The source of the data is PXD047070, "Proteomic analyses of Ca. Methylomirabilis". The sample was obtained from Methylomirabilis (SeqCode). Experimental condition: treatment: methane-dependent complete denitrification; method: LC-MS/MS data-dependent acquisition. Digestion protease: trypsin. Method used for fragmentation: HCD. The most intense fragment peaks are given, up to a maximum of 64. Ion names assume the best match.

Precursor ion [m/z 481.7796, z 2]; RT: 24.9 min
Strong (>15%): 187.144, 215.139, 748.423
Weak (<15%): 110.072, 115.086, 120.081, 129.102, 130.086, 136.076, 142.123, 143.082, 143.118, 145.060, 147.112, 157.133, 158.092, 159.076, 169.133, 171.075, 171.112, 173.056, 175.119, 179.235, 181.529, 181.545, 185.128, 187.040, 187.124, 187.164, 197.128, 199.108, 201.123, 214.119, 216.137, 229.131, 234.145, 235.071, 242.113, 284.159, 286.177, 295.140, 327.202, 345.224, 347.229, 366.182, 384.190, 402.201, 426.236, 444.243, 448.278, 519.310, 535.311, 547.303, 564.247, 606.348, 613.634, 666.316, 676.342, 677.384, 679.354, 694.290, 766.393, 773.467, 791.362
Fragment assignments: int(AA-CO) at 115.086; y(1)-H2O at 129.102; y(1)-NH3 at 130.086; int(AA) at 143.082; y(1) at 147.112; int(LA-CO) at 157.133; int(AS) at 159.076; int(LA) at 185.128; a(2) at 187.144; b(2)-H2O at 197.128; int(LS) at 201.123; int(AAA) at 214.119; b(2) at 215.139; y(2)-H2O at 216.137; y(2) at 234.145; b(3) at 286.177; int(LAAA) at 327.202; y(3) at 347.229; y(4) at 448.278; y(5) at 535.311; y(6) at 606.348; y(7) at 677.384; y(8) at 748.423
Possible peptides:
1. TLAAASTLSK, 0.99
Explained intensity: 65%; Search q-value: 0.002; From protein: Large ribosomal subunit protein uL18 (rplR, A0A564ZHM2); Position in protein: 52-61; Neutral mass: 961.545 Da; Residues the ladder does not order: T1-L2